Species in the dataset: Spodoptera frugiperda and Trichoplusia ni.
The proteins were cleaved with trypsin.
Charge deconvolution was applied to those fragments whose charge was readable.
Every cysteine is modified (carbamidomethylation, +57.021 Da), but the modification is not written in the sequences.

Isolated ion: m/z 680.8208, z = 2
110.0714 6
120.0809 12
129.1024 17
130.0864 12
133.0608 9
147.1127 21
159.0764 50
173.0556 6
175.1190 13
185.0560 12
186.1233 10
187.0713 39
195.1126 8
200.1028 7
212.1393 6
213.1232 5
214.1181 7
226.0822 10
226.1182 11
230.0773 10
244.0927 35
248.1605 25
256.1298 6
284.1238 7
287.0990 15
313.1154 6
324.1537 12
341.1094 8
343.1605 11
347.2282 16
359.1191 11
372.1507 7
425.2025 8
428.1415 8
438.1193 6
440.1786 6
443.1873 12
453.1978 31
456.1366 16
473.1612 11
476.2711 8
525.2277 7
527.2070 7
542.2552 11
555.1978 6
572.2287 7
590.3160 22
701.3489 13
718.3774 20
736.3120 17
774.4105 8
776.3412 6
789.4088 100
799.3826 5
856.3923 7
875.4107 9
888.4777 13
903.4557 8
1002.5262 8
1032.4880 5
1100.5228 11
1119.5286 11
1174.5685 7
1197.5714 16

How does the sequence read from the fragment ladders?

Precursor m/z 680.8208 at 2+ works out to 1359.627 Da neutral mass.

The y ladder begins at 19.018 (water plus a proton) and is read from the C-terminus:
y1 147.1127: +128.0949 = K
y2 248.1605: +101.0478 = T
y3 347.2282: +99.0677 = V
y4 476.2711: +129.0429 = E
y5 590.3160: +114.0449 = N
y6 718.3774: +128.0614 = Q
y7 789.4088: +71.0314 = A
y8 888.4777: +99.0689 = V
y9 1002.5262: +114.0485 = N
y11 1174.5685: +172.0423 = a gap consistent with D + G
From the last y ion to the whole peptide (MH+): 186.07 = a gap consistent with W, or A + D, or E + G

b series (read from the N-terminus; start 1.007, a proton):
b? 187.0713: +186.0640 = a gap consistent with W, or A + D, or E + G
b? 244.0927: +57.0214 = G
b? 359.1191: +115.0264 = D
b? 473.1612: +114.0421 = N
b? 572.2287: +99.0675 = V

These steps get as far as [186.0640 Da]GDNVAQNEVTK, leaving the gaps open.

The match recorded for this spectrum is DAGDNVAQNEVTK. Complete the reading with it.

DA weighs 186.064, for the gap of 186.0640.
Its calculated mass is 1359.627 Da, and the precursor gives 1359.627.

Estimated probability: 99%
Fragment ions: 147.11 is y(1) | 248.16 is y(2) | 347.23 is y(3) | 476.27 is y(4) | 590.32 is y(5) | 718.38 is y(6) | 789.41 is y(7) | 888.48 is y(8) | 1002.53 is y(9) | 1174.57 is y(11) | 187.07 is b(2) | 244.09 is b(3) | 359.12 is b(4) | 473.16 is b(5) | 572.23 is b(6) | 129.10 is y(1)-H2O | 130.09 is y(1)-NH3 | 701.35 is y(6)-NH3 | 1100.52 is y(10)-NH3 | 226.08 is b(3)-H2O | 341.11 is b(4)-H2O | 456.14 is b(5)-NH3 | 159.08 is a(2) | 173.06 is int. GD | 186.12 is int. NV-CO | 200.10 is int. AQ | 214.12 is int. NV | 230.08 is int. DN | 287.10 is int. GDN | 343.16 is int. NEV | 372.15 is int. QNE | 443.19 is int. AQNE